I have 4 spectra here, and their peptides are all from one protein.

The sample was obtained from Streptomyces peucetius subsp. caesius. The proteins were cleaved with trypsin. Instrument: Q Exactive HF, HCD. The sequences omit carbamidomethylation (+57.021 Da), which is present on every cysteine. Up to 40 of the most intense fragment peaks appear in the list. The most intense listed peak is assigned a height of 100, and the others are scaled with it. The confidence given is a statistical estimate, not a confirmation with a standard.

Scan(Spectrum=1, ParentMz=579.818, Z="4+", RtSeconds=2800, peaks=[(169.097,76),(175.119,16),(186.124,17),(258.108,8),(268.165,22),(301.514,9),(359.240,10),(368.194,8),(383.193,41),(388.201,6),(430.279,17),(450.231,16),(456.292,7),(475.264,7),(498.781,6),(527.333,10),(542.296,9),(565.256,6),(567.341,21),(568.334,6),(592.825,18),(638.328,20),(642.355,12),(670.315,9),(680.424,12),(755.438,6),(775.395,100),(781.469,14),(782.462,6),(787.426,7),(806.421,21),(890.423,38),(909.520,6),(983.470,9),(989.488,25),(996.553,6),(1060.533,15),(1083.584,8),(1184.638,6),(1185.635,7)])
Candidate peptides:
1) AGKFAYPAINVTSSQTLHAALR - 99%
Explained peaks:
567.341: y5
806.421: b8
638.328: b6
592.825: y11(2+)
430.279: y4
175.119: y1
781.469: y7
680.424: y6
642.355: y12(2+)
359.240: y3
542.296: y10(2+)
1083.584: y10
368.194: b7(2+)
1185.635: y11 13C
475.264: b5
909.520: y8
498.781: y9(2+)
1184.638: y11
996.553: y9

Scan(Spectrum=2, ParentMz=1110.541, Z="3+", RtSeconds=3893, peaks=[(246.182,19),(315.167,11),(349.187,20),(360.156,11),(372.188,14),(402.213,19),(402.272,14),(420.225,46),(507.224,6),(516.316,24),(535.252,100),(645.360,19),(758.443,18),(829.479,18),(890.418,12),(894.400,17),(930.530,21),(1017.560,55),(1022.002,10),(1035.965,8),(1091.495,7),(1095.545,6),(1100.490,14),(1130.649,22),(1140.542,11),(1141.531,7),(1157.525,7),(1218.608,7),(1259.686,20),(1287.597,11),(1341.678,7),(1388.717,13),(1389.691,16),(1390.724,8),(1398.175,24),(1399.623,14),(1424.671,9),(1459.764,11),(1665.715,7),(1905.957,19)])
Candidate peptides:
1) YGKADPFDFVFHGGSGSTAEEISTALENGVVK - 99%
Explained peaks:
535.252: b5
1017.560: y10
420.225: b4
1398.175: y27(2+)
516.316: y5
1130.649: y11
930.530: y9
1259.686: y12
349.187: b3
1905.957: y20
645.360: y6
246.182: y2
402.213: b4-18
829.479: y8
758.443: y7
894.400: b8
402.272: y4
1100.490: b21(2+)
372.188: int GKAD
1388.717: y13
315.167: int KAD
1287.597: b11
1140.542: b10
360.156: int DPF
1459.764: y14
1022.002: y21(2+)
1424.671: b12
1035.965: b20(2+)
1091.495: b21-18(2+)
1218.608: y24(2+)
1095.545: y22(2+)
507.224: int PFDF

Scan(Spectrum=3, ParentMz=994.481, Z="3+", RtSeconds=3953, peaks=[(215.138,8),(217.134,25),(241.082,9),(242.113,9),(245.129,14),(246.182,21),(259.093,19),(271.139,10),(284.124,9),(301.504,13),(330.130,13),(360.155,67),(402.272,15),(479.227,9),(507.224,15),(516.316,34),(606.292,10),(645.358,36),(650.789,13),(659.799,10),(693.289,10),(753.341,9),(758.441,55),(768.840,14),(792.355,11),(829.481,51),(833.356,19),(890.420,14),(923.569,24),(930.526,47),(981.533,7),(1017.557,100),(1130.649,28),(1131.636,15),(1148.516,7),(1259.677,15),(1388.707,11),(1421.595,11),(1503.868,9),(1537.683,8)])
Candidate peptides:
1) ADPFDFVFHGGSGSTAEEISTALENGVVK - 99%
Explained peaks:
1017.557: y10
360.155: int DPF
758.441: y7
829.481: y8
930.526: y9
645.358: y6
516.316: y5
1130.649: y11
217.134: int PF-28
246.182: y2
259.093: int EE
402.272: y4
1259.677: y12
507.224: int PFDF
245.129: int PF
330.130: int AEE
792.355: b7
1421.595: b14
271.139: int NGV
606.292: int PFDFV
693.289: b6
241.082: int EE-18
284.124: b3

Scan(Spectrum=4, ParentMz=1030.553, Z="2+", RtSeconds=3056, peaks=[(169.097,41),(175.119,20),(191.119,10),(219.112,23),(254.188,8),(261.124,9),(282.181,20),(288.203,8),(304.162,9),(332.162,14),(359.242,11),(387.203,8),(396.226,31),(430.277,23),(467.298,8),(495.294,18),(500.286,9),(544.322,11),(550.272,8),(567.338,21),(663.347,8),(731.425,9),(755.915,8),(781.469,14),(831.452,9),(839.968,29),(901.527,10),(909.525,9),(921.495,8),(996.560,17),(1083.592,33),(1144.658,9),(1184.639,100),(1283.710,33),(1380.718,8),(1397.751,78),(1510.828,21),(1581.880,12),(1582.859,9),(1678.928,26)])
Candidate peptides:
1) FAYPAINVTSSQTLHAALR - 99%
Explained peaks:
1184.639: y11
1397.751: y13
169.097: int PA
1083.592: y10
1283.710: y12
396.226: int PAIN
839.968: y16(2+)
1678.928: y16
219.112: b2
430.277: y4
1510.828: y14
567.338: y5
282.181: int PAI
175.119: y1
495.294: int PAINV
996.560: y9
332.162: int AYP
781.469: y7
1581.880: y15
359.242: y3
191.119: a2
831.452: y16-17(2+)
909.525: y8
261.124: int YP
755.915: y14(2+)
288.203: y2
663.347: b6
550.272: b5
921.495: y17(2+)
1380.718: y13-17

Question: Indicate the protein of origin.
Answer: Fructose-bisphosphate aldolase (fbaA, A0ABY6I8X1).

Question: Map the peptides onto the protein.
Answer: AGKFAYPAINVTSSQTLHAALR (18-39), FAYPAINVTSSQTLHAALR (21-39), YGKADPFDFVFHGGSGSTAEEISTALENGVVK (238-269), ADPFDFVFHGGSGSTAEEISTALENGVVK (241-269).

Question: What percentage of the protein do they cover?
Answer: Residue count: 54 covered of 340 total (16%).